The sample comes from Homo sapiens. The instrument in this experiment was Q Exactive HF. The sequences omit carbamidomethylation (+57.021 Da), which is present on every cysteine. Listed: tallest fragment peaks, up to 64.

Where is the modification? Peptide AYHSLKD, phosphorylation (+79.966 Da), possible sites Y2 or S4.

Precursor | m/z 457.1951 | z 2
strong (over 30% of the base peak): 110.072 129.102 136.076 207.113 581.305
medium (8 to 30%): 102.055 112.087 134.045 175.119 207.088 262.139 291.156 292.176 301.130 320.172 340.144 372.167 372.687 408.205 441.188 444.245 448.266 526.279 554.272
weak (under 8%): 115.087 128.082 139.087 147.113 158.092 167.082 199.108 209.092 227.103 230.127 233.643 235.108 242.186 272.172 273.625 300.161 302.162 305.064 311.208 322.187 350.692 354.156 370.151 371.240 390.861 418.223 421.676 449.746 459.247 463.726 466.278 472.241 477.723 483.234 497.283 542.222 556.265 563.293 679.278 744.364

The modification is placed on S4, which gives AYHS(+79.97)LKD. S4, not Y2, is consistent with b2 at 235.108, y5²⁺ at 340.144 and b3 at 372.167.

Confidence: 0.99
Labelled peaks:
134.045 → y1
262.139 → y2
542.222 → y4
679.278 → y5
340.144 → y5²⁺
421.676 → y6²⁺
235.108 → b2
372.167 → b3
444.245 → y4-H3PO4
581.305 → y5-H3PO4
291.156 → y5-H3PO4²⁺
744.364 → y6-H3PO4
372.687 → y6-H3PO4²⁺
354.156 → b3-H2O
441.188 → b4-H3PO4
554.272 → b5-H3PO4
207.113 → a2
408.205 → precursor-H3PO4²⁺
242.186 → int LK
301.130 → int YH
305.064 → int HS(+79.97)
110.072 → imm. H
136.076 → imm. Y